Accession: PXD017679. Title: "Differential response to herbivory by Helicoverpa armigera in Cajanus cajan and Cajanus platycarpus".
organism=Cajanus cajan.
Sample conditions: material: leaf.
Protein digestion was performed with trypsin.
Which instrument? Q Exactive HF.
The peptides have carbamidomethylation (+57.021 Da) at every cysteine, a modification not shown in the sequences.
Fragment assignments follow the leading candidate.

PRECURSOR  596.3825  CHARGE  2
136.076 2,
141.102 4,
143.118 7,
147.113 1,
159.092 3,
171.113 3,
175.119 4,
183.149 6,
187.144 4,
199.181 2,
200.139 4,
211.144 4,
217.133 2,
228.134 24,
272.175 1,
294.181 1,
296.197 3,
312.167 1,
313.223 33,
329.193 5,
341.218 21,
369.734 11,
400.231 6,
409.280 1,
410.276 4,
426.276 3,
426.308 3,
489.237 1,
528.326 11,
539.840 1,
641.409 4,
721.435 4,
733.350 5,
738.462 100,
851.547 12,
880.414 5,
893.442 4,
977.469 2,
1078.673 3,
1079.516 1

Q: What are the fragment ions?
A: [(175.119, "y1 +R"), (329.193, "y3 +PG"), (400.231, "y4 +A"), (528.326, "y5 +K"), (641.409, "y6 +I"), (738.462, "y7 +P"), (369.734, "y7^2+"), (851.547, "y8 +I"), (426.276, "y8^2+"), (1078.673, "y11 +GGI"), (539.840, "y11^2+"), (171.113, "b2 +IG"), (228.134, "b3 +G"), (341.218, "b4 +I"), (312.167, "y3-NH3"), (721.435, "y7-NH3"), (143.118, "a2"), (200.139, "a3"), (313.223, "a4"), (183.149, "internal IP-CO"), (211.144, "internal IP"), (410.276, "internal PIKA")]

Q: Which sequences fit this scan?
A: IGGIIPIKAPGR (99%)

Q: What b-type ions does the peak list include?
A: b2, b3 and b4.

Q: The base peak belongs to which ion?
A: m/z 738.462 is y7: the last 7 residues (PIKAPGR), charge 1+.

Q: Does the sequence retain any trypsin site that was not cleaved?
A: The peptide has 1, after K8.

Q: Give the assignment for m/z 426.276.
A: The ion at m/z 426.276 is y8^2+, corresponding to the last 8 residues (IPIKAPGR), charge 2+.